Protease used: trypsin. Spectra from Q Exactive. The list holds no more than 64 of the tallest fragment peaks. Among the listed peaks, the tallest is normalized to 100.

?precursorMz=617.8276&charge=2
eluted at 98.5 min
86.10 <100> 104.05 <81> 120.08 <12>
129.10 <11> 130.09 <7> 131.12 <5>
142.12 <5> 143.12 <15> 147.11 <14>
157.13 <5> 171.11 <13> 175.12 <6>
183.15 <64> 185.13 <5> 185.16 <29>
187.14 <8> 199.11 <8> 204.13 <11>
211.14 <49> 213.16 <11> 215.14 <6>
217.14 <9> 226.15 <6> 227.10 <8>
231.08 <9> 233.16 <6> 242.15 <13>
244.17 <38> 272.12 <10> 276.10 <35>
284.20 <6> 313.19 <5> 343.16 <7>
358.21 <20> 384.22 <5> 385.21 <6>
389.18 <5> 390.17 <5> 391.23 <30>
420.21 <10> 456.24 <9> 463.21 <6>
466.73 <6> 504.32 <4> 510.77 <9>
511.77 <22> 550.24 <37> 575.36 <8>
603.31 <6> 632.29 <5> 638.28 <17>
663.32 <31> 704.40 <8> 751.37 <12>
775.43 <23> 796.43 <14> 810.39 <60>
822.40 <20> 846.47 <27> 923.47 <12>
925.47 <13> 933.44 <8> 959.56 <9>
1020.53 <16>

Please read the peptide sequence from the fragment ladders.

The uncharged mass of the precursor at m/z 617.8276 (2+) is 1233.641 Da.

y ladder as read from the C-terminus, with water plus a proton (19.018) as the base:
y1 147.11: +128.09 = K
y2 244.17: +97.06 = P
y3 391.23: +147.06 = F
y4 504.32: +113.09 = L/I
y5 575.36: +71.04 = A
y6 704.40: +129.04 = E
y7 775.43: +71.03 = A
y8 846.47: +71.04 = A
y9 959.56: +113.09 = L/I
The gap from the last y ion to the whole peptide (MH+) is 275.09, which corresponds to maybe M(+15.99) + Q; order not shown

b series, N-terminal end first, starting from the mass of a proton (1.007):
b? 276.10: +275.09 = maybe M(+15.99) + Q; order not shown
b? 389.18: +113.08 = L/I

So far the sequence reads {275.09}LAAEALFPK, with masses in place of the unread parts. Mass does not tell L from I, so L stands for either.

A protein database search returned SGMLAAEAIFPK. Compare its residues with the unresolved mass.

- SGM: calculated 275.094, observed 275.09
Its calculated mass is 1233.643 Da, and the precursor gives 1233.641.

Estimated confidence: 99%
Assignments: immonium L/I 86.10, immonium M 104.05, y2 244.17, b3 276.10, y3 391.23, y8 846.47, y7 775.43, IFP internal 358.21, y1 147.11, immonium F 120.08, y1-H2O 129.10, AAE internal 272.12, y9 959.56, y5 575.36, y6 704.40, y1-NH3 130.09, AAEA internal 343.16, LAAE internal 385.21, y2-H2O 226.15, b4 389.18, y4 504.32
Probably mixed in: VLPLFISQC[Carbamidomethyl]R/2 at m/z 616.84, with y1 175.12, b2 213.16, y3 463.21, y4 550.24, y5 663.32, y6 810.39, y7 923.47, y8 1020.53